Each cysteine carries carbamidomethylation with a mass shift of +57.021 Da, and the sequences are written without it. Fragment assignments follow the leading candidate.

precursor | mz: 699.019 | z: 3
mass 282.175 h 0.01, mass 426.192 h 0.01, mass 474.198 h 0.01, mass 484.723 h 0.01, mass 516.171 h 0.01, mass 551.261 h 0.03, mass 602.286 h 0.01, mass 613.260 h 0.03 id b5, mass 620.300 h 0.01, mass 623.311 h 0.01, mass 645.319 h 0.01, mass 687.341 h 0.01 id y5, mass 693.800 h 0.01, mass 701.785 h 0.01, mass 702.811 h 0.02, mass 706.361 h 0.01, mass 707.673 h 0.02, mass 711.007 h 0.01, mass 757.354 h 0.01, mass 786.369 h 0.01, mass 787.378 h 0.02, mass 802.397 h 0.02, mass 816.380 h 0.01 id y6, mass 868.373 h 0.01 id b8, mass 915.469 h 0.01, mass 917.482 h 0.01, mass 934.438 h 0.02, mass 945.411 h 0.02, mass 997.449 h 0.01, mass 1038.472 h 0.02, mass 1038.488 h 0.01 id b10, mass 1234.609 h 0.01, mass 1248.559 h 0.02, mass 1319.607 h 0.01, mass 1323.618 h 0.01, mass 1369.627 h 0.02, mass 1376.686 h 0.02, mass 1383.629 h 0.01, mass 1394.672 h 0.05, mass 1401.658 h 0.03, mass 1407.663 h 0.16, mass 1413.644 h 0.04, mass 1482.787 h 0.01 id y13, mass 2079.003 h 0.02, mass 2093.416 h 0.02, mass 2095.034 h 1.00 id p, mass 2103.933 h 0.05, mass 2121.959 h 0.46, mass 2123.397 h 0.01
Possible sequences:
- RDPEDPSAVALKEPWQEK (confidence 90%)
Mods: none
Formula: C92H143N25O31
Calculated monoisotopic mass: 2094.0382 Da
Bonds covered: 5 of 17
From protein: Phosphatidylinositol 4-kinase beta (Pi4kb, Q8BKC8)
Position in protein: 523-540
Taxon: Mus musculus
Observed mass: 2094.035 Da
Stretches of unproven order: R1-D5, P6-A8, V9-A10, L11-K12, P14-K18

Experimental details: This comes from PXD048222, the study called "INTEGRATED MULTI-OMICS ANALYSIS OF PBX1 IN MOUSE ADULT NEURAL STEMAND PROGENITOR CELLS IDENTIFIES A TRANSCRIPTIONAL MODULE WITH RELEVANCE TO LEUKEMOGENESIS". This sample is of Mus musculus origin. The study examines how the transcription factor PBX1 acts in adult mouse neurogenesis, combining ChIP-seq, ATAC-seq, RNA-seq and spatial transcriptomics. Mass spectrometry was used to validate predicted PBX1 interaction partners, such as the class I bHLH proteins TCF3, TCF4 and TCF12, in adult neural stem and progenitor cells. For digestion, trypsin was used. Mass spectrometer: timsTOF Pro 2. Processing: isotope clusters collapsed and converted to charge 1; other peaks left as measured.